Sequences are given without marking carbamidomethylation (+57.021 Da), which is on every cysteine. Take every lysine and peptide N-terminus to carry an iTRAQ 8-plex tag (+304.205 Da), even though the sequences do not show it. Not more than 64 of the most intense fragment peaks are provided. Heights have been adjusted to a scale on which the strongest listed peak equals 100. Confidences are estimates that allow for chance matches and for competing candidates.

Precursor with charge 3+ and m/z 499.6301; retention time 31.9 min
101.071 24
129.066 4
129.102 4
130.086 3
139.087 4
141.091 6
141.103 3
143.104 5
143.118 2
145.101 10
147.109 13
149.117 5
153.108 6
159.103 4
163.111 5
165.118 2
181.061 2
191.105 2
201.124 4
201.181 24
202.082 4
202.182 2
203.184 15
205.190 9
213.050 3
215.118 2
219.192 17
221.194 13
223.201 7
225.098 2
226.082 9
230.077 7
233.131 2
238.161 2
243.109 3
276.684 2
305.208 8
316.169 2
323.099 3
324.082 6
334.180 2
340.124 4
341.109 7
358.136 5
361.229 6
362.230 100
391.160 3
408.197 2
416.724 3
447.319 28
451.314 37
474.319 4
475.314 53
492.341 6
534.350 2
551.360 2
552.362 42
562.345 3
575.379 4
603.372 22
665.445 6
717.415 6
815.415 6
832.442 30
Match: GIQNDLTK
Chance of being right: 0.99
Modified residues: only the fixed ones
Chemical formula: C51[13C]14H113N17[15N]2O20
Calculated mass: 1495.8820 Da
Matched intensity: 62%
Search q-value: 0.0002
Precursor neutral mass: 1495.868 Da
Order not fixed by the main ion series: none
Explained peaks: 101.071 = imm. Q | 202.082 = internal ND-CO | 230.077 = internal ND | 243.109 = internal QN | 276.684 = y(2)^2+ | 305.208 = whole tag | 358.136 = internal QND | 362.230 = b(1) | 447.319 = a(2) | 451.314 = y(1) | 475.314 = b(2) | 534.350 = y(2)-H2O | 552.362 = y(2) | 575.379 = a(3) | 603.372 = b(3) | 665.445 = y(3) | 717.415 = b(4) | 815.415 = b(5)-NH3 | 832.442 = b(5)

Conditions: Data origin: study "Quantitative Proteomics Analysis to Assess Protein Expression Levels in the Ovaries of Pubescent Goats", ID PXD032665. The biological source of the sample is Capra hircus. Sample details: strain: Anhui white goat; material: ovary; itraq mix: prepubertal and pubertal ovaries. Digest: trypsin. For these measurements the instrument was Q Exactive HF.